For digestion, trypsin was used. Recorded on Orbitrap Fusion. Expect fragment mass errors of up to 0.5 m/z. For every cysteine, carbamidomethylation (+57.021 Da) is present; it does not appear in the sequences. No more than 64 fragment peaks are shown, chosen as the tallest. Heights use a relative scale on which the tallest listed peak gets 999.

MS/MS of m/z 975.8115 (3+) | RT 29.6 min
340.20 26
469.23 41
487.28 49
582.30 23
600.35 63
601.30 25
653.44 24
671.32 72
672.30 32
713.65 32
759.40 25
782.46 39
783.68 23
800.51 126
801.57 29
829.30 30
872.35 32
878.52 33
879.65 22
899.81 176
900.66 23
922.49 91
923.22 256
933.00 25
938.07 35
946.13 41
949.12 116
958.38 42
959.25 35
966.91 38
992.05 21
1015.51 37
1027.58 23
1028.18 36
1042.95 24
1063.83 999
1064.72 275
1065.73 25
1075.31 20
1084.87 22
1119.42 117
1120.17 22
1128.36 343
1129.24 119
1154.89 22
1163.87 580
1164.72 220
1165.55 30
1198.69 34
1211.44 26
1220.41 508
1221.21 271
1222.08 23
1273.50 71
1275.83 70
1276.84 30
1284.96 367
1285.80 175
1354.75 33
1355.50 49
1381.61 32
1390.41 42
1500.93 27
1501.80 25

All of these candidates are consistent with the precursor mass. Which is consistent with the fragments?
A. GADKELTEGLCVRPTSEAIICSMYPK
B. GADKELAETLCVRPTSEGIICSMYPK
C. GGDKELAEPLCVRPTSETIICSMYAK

Best fit: C
b and y ions matched to peaks: 5 for A, 5 for B and 20 for C.

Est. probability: 0.99
Labelled peaks:
1063.83	y18++
1163.87	y20++
1220.41	y21++
1284.96	y22++
1128.36	y19++
899.81	y23+++
800.51	b8+
1119.42	y19-H2O++ or y19-NH3++
671.32	b7+
600.35	b6+
487.28	b5+
1390.41	b25++
469.23	b5-H2O+
782.46	b8-H2O+
1354.75	b24++
878.52	y15++
672.30	b7+ isotope
872.35	y7+
713.65	b13++
801.57	b8+ isotope
1500.93	y13+
340.20	b4-H2O+
601.30	b6+ isotope
759.40	y6+
1501.80	y13+ isotope
653.44	b7-H2O+
1027.58	b19++